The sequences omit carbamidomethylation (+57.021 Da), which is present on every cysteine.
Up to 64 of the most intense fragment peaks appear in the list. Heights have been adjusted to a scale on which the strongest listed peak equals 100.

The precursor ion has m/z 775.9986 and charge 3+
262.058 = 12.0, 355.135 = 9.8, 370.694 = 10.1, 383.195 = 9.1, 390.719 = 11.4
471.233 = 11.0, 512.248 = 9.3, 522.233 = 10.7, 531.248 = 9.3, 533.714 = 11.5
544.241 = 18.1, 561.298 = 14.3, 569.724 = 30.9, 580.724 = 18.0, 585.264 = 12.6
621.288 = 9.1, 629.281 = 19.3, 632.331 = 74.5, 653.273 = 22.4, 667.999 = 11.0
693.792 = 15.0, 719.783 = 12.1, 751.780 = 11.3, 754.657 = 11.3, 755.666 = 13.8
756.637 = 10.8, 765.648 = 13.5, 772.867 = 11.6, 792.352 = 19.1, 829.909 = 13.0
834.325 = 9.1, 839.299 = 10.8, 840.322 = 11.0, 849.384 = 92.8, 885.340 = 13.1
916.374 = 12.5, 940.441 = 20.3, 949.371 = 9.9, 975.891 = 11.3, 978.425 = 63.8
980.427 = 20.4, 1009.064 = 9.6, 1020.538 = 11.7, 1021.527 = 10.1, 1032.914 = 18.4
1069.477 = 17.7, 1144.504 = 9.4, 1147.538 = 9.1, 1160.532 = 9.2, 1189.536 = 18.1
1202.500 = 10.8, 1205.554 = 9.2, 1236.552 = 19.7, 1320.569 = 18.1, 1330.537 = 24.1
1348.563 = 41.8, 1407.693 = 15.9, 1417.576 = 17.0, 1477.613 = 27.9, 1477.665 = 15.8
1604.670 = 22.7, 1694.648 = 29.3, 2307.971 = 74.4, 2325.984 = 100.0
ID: PKHEFSVDM[Oxidation]TCEGCAEAVSR 0.90
Formula: C94H148N28O35S3; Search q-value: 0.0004; From protein: Copper transport protein ATOX1 (Atox1, O08997); Position in protein: 2-21; Species: Mus musculus; Precursor neutral mass: 2324.974 Da
Annotated peaks: 2325.984: precursor, 849.384: y8, 632.331: y6, 978.425: y9, 1348.563: b11, 569.724: y10(2+), 1694.648: b14, 1477.613: b12, 1330.537: b11-H2O, 940.441: b8, 792.352: y7, 1032.914: b18(2+), 1320.569: a11, 544.241: b9(2+), 1069.477: b9-H2O, 561.298: y5, 839.299: b14-NH3(2+)

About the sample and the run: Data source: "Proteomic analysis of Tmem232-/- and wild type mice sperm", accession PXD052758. The biological source of the sample is Mus musculus. Sample conditions: material: sperm from caudal epididymis; time: 8 weeks old; multiplexed genotypes: Tmem232 knockout and wild type. Protease: trypsin. The mass spectrometer was timsTOF Pro. Where isotope peaks gave a fragment's charge, it was converted to its singly charged m/z.